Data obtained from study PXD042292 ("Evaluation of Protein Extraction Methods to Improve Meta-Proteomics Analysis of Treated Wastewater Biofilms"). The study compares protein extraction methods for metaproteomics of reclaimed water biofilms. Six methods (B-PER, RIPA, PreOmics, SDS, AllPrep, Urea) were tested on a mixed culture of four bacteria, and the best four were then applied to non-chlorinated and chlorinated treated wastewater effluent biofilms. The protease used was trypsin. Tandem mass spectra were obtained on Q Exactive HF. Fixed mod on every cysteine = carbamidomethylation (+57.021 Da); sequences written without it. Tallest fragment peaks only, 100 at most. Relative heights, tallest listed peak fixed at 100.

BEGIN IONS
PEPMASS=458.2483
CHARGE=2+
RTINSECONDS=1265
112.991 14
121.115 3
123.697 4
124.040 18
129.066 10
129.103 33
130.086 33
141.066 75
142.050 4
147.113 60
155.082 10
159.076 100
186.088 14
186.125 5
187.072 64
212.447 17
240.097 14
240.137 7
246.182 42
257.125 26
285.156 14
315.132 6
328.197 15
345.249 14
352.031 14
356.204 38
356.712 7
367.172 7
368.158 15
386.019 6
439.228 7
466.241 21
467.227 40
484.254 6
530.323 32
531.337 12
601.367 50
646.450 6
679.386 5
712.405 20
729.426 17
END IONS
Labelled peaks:
147.113 y(1) +K
246.182 y(2) +V
345.249 y(3) +V
601.367 y(6) +AAN
729.426 y(7) +Q
187.072 b(2) +GE
315.132 b(3) +Q
129.103 y(1)-H2O
130.086 y(1)-NH3
712.405 y(7)-NH3
368.158 b(4)-H2O
159.076 a(2)
186.088 int. AN
257.125 int. AAN
285.156 int. ANV
Leading candidate: GEQAANVVK
Probability: 0.99
Precursor error: -0.1 ppm
Cleavages seen: 5 of 8
Taxon: Staphylococcus aureus
Measured neutral mass: 914.482 Da
Order not shown by the fragments: G1-E2, A4-N6